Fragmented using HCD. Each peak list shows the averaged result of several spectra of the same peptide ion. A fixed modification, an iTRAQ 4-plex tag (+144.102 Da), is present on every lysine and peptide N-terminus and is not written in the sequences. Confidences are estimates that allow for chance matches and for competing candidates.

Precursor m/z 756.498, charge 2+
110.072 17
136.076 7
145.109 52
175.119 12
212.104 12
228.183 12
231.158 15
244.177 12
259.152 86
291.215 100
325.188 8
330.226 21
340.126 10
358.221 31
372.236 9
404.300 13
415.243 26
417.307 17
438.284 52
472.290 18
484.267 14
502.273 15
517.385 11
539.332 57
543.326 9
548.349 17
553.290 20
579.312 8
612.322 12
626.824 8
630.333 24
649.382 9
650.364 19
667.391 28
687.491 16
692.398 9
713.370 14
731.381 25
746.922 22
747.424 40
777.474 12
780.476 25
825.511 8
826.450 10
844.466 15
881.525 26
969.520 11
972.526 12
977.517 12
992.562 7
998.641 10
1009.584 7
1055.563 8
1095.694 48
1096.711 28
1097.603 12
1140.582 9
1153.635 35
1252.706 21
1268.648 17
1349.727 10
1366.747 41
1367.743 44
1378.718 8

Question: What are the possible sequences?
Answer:
1. KPPVDGIILK (prob. 0.99)

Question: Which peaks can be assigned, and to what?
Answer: 145.109 is cleaved tag | 291.215 is y1 | 404.300 is y2 | 417.307 is b1 | 517.385 is y3 | 548.349 is y9^2+ | 579.312 is int(PPVDGI) | 687.491 is y5 | 825.511 is b5 | 998.641 is y8 | 1095.694 is y9 | 1096.711 is y9 iso1